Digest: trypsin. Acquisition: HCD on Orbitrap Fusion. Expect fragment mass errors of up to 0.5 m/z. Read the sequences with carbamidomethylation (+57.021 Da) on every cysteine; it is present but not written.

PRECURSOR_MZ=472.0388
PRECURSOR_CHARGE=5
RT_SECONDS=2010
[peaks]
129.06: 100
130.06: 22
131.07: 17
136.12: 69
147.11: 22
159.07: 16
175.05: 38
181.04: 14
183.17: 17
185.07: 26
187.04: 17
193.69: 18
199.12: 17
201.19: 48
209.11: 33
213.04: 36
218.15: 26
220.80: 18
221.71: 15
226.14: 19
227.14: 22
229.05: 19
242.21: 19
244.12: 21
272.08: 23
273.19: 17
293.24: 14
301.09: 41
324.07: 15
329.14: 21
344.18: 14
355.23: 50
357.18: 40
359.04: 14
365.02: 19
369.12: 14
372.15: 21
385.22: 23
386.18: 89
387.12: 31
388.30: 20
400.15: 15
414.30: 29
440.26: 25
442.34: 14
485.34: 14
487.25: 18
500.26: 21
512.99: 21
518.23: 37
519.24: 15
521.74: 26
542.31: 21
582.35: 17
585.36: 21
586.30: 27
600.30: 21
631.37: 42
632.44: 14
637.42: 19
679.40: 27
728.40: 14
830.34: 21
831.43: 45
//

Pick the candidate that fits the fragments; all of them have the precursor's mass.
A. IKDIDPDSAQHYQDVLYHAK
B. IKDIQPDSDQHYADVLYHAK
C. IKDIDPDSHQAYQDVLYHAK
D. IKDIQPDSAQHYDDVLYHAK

IKDIDPDSAQHYQDVLYHAK, candidate A. The number of matched b and y ions is 14 for A, 10 for B, 12 for C and 10 for D.

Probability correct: 0.99
Labelled peaks: 129.06 y1-H2O; 136.12 immonium Y; 147.11 y1; 218.15 y2; 242.21 b2; 293.24 b5++; 355.23 y3; 357.18 b3; 442.34 a4; 500.26 y4-H2O; 518.23 y4; 519.24 y4 isotope; 542.31 b10++; 585.36 b5; 631.37 y5; 632.44 y5 isotope; 637.42 y10++